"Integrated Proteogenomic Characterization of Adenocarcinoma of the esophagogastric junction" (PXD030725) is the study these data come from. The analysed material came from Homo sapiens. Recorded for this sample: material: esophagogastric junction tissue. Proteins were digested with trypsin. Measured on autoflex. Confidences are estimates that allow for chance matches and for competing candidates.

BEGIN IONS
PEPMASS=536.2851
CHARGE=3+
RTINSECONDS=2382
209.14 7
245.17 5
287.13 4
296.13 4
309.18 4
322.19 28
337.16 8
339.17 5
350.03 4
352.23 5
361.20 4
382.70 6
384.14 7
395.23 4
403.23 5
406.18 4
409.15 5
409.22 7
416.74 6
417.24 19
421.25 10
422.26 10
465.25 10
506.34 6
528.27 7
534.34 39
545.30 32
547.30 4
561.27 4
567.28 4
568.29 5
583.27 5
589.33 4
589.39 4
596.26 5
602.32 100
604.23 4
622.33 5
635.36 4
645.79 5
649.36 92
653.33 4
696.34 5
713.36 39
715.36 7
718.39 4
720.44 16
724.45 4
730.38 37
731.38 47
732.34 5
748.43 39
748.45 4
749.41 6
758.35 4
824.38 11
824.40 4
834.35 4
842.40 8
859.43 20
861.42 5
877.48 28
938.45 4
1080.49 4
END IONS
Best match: AIHVLDVEQGQLER
Estimated probability: 99%
Competing matches: -
Elemental formula: C69H115N21O23
Monoisotopic mass: 1605.8475 Da
Explained intensity: 66%
From protein: WD repeat-containing protein 55 (WDR55, Q9H6Y2)
Residues whose order the peaks leave open: A1-H3, L12-R14
Annotated peaks: 417.24 y3, 545.30 y4, 602.32 y5, 730.38 y6, 859.43 y7, 322.19 b3, 421.25 b4, 534.34 b5, 649.36 b6, 748.43 b7, 877.48 b8, 287.13 y2-NH3, 528.27 y4-NH3, 713.36 y6-NH3, 842.40 y7-NH3, 506.34 a5, 720.44 a7, 465.25 HVLD internal